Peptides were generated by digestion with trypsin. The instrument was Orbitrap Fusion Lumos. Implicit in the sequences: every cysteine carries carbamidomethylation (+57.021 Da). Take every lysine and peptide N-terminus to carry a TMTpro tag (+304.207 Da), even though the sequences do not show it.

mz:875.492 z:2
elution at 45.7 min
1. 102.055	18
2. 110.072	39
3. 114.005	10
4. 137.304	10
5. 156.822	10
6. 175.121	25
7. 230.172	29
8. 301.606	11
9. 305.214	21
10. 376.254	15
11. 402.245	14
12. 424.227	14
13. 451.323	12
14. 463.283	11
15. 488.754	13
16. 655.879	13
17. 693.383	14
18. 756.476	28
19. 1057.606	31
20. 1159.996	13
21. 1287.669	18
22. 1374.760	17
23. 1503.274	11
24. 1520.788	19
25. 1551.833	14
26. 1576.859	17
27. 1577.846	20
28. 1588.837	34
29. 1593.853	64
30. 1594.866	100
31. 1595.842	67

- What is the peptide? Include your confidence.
  ASTEATELLQNIR
Est. probability: 99%

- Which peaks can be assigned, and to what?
  102.06 = imm. E, 175.12 = y1, 305.21 = cleaved tag, 376.25 = b1, 402.25 = y3, 463.28 = b2, 693.38 = b4, 756.48 = y6, 1057.61 = y9, 1287.67 = y11

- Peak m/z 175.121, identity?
  The ion observed at m/z 175.121 is y1. It represents the last residue (R), charge 1+.

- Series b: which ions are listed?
  b1, b2 and b4.

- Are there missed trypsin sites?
  Missed sites: 0.

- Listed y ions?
  y1, y3, y6, y9 and y11.